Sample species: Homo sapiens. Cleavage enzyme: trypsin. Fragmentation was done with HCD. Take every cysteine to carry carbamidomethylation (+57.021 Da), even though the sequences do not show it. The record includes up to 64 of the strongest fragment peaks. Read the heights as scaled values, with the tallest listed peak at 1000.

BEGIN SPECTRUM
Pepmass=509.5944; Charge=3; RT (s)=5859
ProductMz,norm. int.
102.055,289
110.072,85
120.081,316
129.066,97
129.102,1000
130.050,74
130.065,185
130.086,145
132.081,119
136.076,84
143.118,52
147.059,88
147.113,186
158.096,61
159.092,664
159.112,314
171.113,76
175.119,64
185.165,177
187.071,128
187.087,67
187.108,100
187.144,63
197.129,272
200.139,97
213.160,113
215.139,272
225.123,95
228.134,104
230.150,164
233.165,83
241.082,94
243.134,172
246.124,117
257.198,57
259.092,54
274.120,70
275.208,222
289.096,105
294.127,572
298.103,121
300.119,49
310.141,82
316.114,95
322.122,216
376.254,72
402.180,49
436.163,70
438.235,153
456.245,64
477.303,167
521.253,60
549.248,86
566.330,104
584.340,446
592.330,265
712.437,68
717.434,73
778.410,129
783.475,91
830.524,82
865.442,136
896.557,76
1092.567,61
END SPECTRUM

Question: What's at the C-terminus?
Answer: Lysine, symbol K.

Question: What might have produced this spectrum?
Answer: {"[+43.0058]-MFIGGLSWDTTKK": "99%"}

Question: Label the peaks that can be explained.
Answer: imm F (120.08), y1-H2O (129.10), y1-NH3 (130.09), a1 (147.06), y1 (147.11), imm W (159.09), int(IGG) (228.13), y4-H2O++ (230.15), y2-H2O (257.20), y2 (275.21), a2 (294.13), b2 (322.12), y3 (376.25), y4 (477.30), a5 (521.25), b5 (549.25), y5 (592.33), y6 (778.41), y7 (865.44), y10 (1092.57)

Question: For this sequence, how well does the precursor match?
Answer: With a calculated m/z of 509.5939, the error comes to +1.0 ppm.

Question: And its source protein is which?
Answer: Heterogeneous nuclear ribonucleoprotein D0 (HNRNPD, Q14103), residues 99 to 111.